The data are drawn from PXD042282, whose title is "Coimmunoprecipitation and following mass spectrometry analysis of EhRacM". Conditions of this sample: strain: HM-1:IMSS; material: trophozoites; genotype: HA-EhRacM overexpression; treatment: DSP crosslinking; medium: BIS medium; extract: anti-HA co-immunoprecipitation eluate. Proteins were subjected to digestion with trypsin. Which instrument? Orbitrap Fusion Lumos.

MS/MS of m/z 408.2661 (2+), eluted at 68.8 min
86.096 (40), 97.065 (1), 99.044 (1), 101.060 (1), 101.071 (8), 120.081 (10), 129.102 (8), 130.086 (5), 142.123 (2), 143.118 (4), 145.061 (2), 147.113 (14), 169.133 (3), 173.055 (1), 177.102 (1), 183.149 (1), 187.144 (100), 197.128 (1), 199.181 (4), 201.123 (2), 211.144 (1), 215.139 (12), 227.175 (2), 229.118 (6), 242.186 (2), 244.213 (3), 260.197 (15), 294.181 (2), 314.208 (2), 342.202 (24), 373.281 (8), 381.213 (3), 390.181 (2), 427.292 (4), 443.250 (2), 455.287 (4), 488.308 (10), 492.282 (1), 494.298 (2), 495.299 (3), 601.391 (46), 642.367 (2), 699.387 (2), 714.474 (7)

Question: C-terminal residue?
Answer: Residue: lysine (K).

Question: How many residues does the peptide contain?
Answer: It contains 7 residues.

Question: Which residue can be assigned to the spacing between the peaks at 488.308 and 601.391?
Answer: Gap of 113.083 observed, consistent with residue mass 113.084 for leucine or isoleucine (L/I).

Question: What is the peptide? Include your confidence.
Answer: TLLDIIK
Certainty: 98%
Could also be: none

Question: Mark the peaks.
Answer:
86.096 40 imm. L/I
97.065 1 ?
99.044 1 ?
101.060 1 ?
101.071 8 ?
120.081 10 ?
129.102 8 y(1)-18
130.086 5 y(1)-17
142.123 2 ?
143.118 4 ?
145.061 2 ?
147.113 14 y(1)
169.133 3 ?
173.055 1 ?
177.102 1 ?
183.149 1 ?
187.144 100 a(2)
197.128 1 b(2)-18
199.181 4 internal LL-28
201.123 2 internal LD-28
211.144 1 ?
215.139 12 b(2)
227.175 2 internal LL
229.118 6 internal LD
242.186 2 y(2)-18
244.213 3 ?
260.197 15 y(2)
294.181 2 ?
314.208 2 ?
342.202 24 internal LLD
373.281 8 y(3)
381.213 3 ?
390.181 2 ?
427.292 4 ?
443.250 2 b(4)
455.287 4 internal LLDI
488.308 10 y(4)
492.282 1 ?
494.298 2 ?
495.299 3 ?
601.391 46 y(5)
642.367 2 ?
699.387 2 ?
714.474 7 y(6)

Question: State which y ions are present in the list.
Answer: y1, y2, y3, y4, y5 and y6.

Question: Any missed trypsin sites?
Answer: None were missed.